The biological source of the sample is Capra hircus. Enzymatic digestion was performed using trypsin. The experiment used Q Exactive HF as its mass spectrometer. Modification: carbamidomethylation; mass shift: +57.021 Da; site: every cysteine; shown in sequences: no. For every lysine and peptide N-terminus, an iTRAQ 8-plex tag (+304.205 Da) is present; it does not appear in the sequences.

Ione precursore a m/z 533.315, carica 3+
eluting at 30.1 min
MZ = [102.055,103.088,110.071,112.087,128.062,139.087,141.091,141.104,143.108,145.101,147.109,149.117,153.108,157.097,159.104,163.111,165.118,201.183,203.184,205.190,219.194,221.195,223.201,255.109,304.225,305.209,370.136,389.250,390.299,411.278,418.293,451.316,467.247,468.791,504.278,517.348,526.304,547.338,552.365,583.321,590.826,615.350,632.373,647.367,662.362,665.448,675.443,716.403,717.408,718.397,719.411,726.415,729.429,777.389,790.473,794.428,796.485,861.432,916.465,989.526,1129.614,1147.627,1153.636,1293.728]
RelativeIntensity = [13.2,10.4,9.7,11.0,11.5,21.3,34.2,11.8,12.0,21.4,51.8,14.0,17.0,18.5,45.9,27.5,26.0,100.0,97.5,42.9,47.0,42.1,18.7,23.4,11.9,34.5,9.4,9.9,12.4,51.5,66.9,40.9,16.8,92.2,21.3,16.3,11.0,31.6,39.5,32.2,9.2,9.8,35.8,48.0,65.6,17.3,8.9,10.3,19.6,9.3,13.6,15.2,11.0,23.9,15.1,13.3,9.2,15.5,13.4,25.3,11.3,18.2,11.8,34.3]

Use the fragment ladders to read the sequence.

The precursor is at m/z 533.315, its charge is 3+, and its neutral mass is 1596.923 Da.

Starting from water plus a proton (19.018), the y series reads from the C-terminus:
y1 451.316: +432.298 = K(+304.21)
y2 552.365: +101.049 = T
y3 665.448: +113.083 = L/I
Step from the final y ion to the whole peptide (MH+): 932.48 = residues left unassigned

b ladder, read from the N-terminal end, beginning with a proton (1.007):
b1 418.293: +417.286 = L/I with the terminal +304.21
b2 547.338: +129.045 = E
b3 662.362: +115.024 = D
b4 777.389: +115.027 = D
b? 1147.627: +370.238 = residues left unassigned
From the end of the b ladder to the whole peptide (MH+, less water): 432.29 = K(+304.21)

Across the two ladders, b 777.389 to the complement of y 665.448: 156.10 = R

Calculated mass 1596.930 Da; matched peptide LEDDRLTK. Caveat: nothing in these steps tells L from I.

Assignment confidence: very strong, 99%
Fragment matches: y1 = 451.316 | y2 = 552.365 | y3 = 665.448 | y4++ = 411.278 | y5++ = 468.791 | y6++ = 526.304 | y7++ = 590.826 | b1 = 418.293 | b2 = 547.338 | b3 = 662.362 | b4 = 777.389 | b5++ = 467.247 | b7 = 1147.627 | b5-NH3 = 916.465 | b7-H2O = 1129.614 | a1 = 390.299 | imm. E = 102.055 | imm. R-NH3 = 112.087 | cleaved tag = 305.209